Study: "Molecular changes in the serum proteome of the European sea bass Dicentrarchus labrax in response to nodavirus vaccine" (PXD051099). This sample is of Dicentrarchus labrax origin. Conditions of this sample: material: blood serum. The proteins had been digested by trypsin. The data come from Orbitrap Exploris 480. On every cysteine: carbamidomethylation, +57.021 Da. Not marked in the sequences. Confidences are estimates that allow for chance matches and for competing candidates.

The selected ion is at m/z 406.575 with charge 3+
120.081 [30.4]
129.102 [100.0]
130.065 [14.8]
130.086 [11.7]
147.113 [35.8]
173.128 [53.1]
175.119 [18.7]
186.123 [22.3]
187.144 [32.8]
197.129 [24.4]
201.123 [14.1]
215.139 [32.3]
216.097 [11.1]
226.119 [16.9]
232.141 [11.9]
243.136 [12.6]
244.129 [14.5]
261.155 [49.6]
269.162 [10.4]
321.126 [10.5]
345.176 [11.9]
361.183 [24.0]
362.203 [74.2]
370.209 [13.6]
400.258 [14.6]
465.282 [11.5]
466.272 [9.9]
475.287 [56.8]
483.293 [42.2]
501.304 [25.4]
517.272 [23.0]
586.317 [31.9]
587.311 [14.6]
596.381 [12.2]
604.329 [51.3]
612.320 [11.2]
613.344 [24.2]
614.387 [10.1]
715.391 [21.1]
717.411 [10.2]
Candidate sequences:
1. GKTITLEITNK (prob. 0.99)
Matched intensity: 68%; Source protein: Vitellogenin domain-containing protein (pum2, A0A8C4GTF6); Position in protein: 1036-1046; Organism: Dicentrarchus labrax
Peaks accounted for:
147.113,y1
261.155,y2
362.203,y3
475.287,y4
604.329,y5
717.411,y6
466.272,y8^2+
186.123,b2
400.258,b4
501.304,b5
614.387,b6
129.102,y1-H2O
130.086,y1-NH3
244.129,y2-NH3
345.176,y3-NH3
586.317,y5-H2O
269.162,b3-H2O
483.293,b5-H2O
596.381,b6-H2O
187.144,internal TI-CO
197.129,internal TI-H2O
215.139,internal TI
216.097,internal TN